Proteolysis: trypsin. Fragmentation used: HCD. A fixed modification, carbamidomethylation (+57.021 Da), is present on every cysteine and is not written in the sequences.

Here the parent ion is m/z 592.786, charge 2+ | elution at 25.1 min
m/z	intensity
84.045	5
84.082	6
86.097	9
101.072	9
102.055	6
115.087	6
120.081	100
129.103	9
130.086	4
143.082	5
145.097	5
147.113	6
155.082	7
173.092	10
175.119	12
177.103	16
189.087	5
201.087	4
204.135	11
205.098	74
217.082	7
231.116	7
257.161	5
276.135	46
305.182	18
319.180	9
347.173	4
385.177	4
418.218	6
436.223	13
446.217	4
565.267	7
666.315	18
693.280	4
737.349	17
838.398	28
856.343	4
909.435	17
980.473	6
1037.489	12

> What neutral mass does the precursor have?
1183.557 Da [(m/z − 1.00728) × 2].

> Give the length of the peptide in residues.
Peptide length = 12 residues.

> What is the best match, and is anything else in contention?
{"FGAATATEMTGK": 0.99}

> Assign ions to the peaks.
147.113 y1 | 204.135 y2 | 305.182 y3 | 436.223 y4 | 565.267 y5 | 666.315 y6 | 737.349 y7 | 838.398 y8 | 909.435 y9 | 980.473 y10 | 1037.489 y11 | 205.098 b2 | 276.135 b3 | 347.173 b4 | 129.103 y1-H2O | 130.086 y1-NH3 | 446.217 y9-H2O^2+ | 177.103 a2 | 115.087 int. AA-CO | 143.082 int. AA | 145.097 int. AT-CO | 155.082 int. AT-H2O | 173.092 int. AT | 84.045 immonium E-H2O | 84.082 immonium K-NH3 | 102.055 immonium E | 120.081 immonium F

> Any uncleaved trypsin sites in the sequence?
The peptide contains none.

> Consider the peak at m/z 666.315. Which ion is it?
That's y6 at m/z 666.315, in other words the last 6 residues (TEMTGK), charge 1+.

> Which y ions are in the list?
y1, y2, y3, y4, y5, y6, y7, y8, y9, y10 and y11.

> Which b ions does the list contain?
b2, b3 and b4.